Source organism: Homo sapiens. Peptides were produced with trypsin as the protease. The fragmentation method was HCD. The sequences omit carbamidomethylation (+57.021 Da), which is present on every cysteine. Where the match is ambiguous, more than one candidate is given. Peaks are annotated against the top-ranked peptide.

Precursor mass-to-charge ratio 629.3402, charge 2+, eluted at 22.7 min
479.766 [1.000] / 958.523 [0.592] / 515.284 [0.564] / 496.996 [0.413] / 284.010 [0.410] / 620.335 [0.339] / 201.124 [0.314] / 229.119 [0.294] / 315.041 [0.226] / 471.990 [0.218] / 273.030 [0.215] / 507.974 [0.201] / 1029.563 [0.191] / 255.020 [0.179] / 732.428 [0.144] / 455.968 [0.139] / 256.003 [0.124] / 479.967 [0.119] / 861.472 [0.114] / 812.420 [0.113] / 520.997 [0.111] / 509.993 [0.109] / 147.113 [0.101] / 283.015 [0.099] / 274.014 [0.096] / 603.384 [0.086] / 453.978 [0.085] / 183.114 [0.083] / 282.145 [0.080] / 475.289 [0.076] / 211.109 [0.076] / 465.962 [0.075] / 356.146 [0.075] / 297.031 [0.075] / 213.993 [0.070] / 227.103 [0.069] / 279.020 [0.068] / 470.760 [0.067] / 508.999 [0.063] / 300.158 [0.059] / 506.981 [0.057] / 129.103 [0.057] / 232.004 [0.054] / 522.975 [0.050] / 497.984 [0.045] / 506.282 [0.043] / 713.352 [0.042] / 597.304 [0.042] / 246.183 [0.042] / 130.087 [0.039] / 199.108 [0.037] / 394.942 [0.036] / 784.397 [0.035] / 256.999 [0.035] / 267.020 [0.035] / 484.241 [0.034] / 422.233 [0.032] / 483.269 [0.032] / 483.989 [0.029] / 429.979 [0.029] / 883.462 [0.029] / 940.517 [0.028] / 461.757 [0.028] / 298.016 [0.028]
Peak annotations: 479.766 (y8(2+)), 958.523 (y8), 515.284 (y9(2+)), 620.335 (prec-H2O(2+)), 201.124 (a2), 229.119 (b2), 1029.563 (y9), 732.428 (y6), 861.472 (y7), 147.113 (y1), 603.384 (y5), 282.145 (b3-H2O), 475.289 (y4), 211.109 (b2-H2O), 356.146 (int(PEE)), 227.103 (int(PE)), 470.760 (y8-H2O(2+)), 300.158 (b3), 129.103 (y1-H2O), 506.282 (y9-H2O(2+)), 713.352 (int(PEEKTQ)), 246.183 (y2), 130.087 (y1-NH3), 199.108 (int(PE-CO)), 484.241 (int(PEEK)), 422.233 (y7-H2O(2+)), 940.517 (y8-H2O)
Peptide call: EVAPEEKTQVK (0.99)
Molecular formula: C54H92N14O20; Precursor mass error: +3.7 ppm; Explained intensity: 54%; Cleavages seen: 8 of 10; Protein's organism: Homo sapiens; Order taken from the database: E1-V2, T8-Q9